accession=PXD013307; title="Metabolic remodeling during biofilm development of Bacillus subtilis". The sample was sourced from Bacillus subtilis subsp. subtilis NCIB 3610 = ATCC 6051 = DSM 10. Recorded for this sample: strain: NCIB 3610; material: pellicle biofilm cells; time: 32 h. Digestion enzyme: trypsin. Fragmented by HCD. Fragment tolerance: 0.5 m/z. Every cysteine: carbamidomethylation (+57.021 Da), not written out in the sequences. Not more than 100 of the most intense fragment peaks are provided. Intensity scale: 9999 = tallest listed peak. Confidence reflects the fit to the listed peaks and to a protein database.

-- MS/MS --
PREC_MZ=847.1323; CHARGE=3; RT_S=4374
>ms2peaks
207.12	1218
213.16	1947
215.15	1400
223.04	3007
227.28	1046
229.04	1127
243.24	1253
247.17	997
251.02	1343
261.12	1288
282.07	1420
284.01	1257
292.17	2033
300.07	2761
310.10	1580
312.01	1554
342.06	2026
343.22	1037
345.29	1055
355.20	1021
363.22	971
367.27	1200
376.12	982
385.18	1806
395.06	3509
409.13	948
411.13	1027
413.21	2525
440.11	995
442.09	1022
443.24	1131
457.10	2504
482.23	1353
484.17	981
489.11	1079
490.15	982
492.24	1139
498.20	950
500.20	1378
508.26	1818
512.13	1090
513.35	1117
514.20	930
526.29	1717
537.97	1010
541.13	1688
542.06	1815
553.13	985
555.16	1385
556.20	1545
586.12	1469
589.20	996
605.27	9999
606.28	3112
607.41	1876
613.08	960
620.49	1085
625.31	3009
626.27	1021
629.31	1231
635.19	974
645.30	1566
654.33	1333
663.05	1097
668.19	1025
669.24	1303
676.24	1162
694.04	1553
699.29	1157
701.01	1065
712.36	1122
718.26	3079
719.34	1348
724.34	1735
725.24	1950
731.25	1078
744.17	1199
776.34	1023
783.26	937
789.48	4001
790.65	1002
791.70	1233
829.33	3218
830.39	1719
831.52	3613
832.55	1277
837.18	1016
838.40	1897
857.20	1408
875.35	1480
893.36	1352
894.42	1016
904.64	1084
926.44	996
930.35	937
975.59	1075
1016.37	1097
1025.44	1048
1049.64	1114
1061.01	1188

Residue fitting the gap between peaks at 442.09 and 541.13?
The residue matching the gap of 99.04 is valine (V), residue mass 99.07.

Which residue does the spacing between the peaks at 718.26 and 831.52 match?
The gap amounts to 113.26; the matching residue is leucine or isoleucine (L/I) at residue mass 113.08.

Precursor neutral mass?
It comes to 2538.375 Da, via (m/z − 1.00728) × 3.

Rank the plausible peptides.
AGIEAVLASVIEPEDDVLIPIYGR [0.99]

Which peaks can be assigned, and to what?
| m/z | ion |
|---|---|
| 395.06 | y3 |
| 442.09 | b5 |
| 508.26 | y4 |
| 541.13 | b6 |
| 605.27 | y5 |
| 606.28 | y5 iso1 |
| 654.33 | b7 |
| 718.26 | y6 |
| 719.34 | y6 iso1 |
| 725.24 | b8 |
| 831.52 | y7 |
| 832.55 | y7 iso1 |
| 930.35 | y8 |
| 1016.37 | b20(2+) |
| 1049.64 | y19(2+) |

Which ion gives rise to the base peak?
m/z 605.27: y5, the last 5 residues (PIYGR), charge 1+.

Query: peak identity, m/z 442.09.
Ion b5 is the peak at m/z 442.09: the first 5 residues (AGIEA), charge 1+.

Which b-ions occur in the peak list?
b5, b6, b7, b8 and b20.